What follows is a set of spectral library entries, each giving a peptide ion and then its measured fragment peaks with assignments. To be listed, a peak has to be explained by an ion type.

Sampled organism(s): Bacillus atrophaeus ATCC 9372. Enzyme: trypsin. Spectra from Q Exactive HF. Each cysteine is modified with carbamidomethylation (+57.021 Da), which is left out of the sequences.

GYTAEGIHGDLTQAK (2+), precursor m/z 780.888
129.102 528 y1-H2O
130.087 210 y1-NH3
136.076 293 immonium Y
147.112 420 y1
193.098 482 a2
201.124 87 y2-NH3
218.149 453 y2
221.092 343 b2
304.129 322 b3-H2O
322.139 405 b3
329.181 120 y3-NH3
346.206 108 y3
375.165 269 b4-H2O
393.176 110 b4
435.227 301 y8 2+
447.255 190 y4
504.212 114 b5-H2O
520.278 251 y10 2+
560.339 268 y5
561.227 208 b6-H2O
575.792 98 y11-H2O 2+
579.241 110 b6
584.803 139 y11 2+
620.320 269 y12 2+
661.836 131 y13-H2O 2+
670.840 355 y13 2+
674.308 120 b7-H2O
732.390 704 y7
772.384 150 prec-NH3 2+
829.380 297 b8
869.444 999 y8
982.522 129 y9
1001.426 179 b10
1039.548 810 y10
1150.578 144 y11-H2O
1168.580 246 y11
1197.554 178 b12-H2O
1239.618 218 y12
1325.609 119 b13-H2O
1414.648 109 b14
Confidence: 99%

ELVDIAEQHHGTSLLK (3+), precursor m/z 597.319
129.102 656 y1-H2O
130.086 208 y1-NH3
147.112 381 y1
215.139 999 a2
225.124 240 b2-H2O
243.133 473 b2
260.197 156 y2
324.191 217 b3-H2O
439.219 197 b4-H2O
566.301 153 y10-H2O 2+
610.821 829 y11 2+
618.376 211 y6
667.359 481 y12 2+
724.875 822 y13 2+
755.441 343 y7
774.411 313 y14 2+
874.482 145 y8-H2O
892.498 239 y8
Confidence: 99%

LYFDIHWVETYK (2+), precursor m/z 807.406
120.081 337 immonium F
129.102 443 y1-H2O
130.086 235 y1-NH3
136.075 999 immonium Y
147.112 304 y1
159.091 103 immonium W
201.122 81 internal DI-CO
229.117 79 internal DI
249.159 941 a2
251.148 95 internal IH
263.101 67 internal FD
277.154 516 b2
292.164 78 y2-H2O
310.175 225 y2
324.144 74 internal HW
366.176 79 internal DIH
376.185 64 internal FDI
411.222 204 y3
426.162 186 internal YFD
481.740 170 y7 2+
513.244 110 internal FDIH
522.253 90 y4-H2O
538.279 90 y8 2+
539.248 270 b4
540.262 221 y4
552.252 117 internal DIHW
595.793 96 y9 2+
639.335 225 y5
669.329 340 y10 2+
750.860 179 y11 2+
761.394 65 a6
789.392 164 b6
798.391 142 prec-H2O 2+
825.411 468 y6
947.471 59 a7
962.472 598 y7
975.475 144 b7
1074.529 91 b8
1075.553 258 y8
1190.583 257 y9
1203.564 85 b9
1286.607 59 b10-H2O
1304.621 71 b10
1337.649 348 y10
Confidence: 99%

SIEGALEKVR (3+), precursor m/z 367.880
84.045 57 immonium E-H2O
84.081 116 immonium K-NH3
86.097 999 immonium L/I
101.071 70 internal GA-CO
102.055 51 immonium E
129.066 28 internal GA
157.133 136 internal AL-CO
169.060 28 internal EG-H2O
173.128 642 a2
175.118 112 y1
185.127 42 internal AL
187.072 35 internal EG
201.123 272 b2
274.186 36 y2
322.709 47 y5 2+
358.224 57 y6 2+
386.735 110 y7 2+
402.279 121 y3
442.252 215 y8-H2O 2+
451.254 49 y8 2+
513.309 28 y4-H2O
531.319 178 y4
644.407 86 y5
715.448 48 y6
772.466 32 y7
Confidence: 99%

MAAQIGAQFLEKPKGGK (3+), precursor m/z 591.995
129.066 113 internal GA
129.102 718 y1-H2O
130.086 100 y1-NH3
147.112 196 y1
175.090 776 a2
200.103 541 internal AQ
203.084 729 b2
214.155 87 internal QI-CO
242.150 100 internal QI
257.124 193 internal GAQ
261.155 230 y3
271.140 200 internal AAQ
274.122 285 b3
402.179 185 b4
404.190 89 internal GAQF
486.304 595 y5
502.301 99 y9 2+
557.320 105 y10-H2O 2+
557.818 141 y10-NH3 2+
614.397 302 y6
621.847 92 y12-NH3 2+
630.358 999 y12 2+
677.896 107 y13-H2O 2+
678.389 101 y13-NH3 2+
686.899 900 y13 2+
741.922 148 y14-H2O 2+
742.424 372 y14-NH3 2+
743.437 361 y7
750.932 189 y14 2+
786.448 490 y15 2+
821.968 225 y16 2+
856.532 342 y8
1003.599 394 y9
1114.617 97 y10-NH3
1131.639 98 y10
1259.708 251 y12
1372.775 121 y13
Confidence: 99%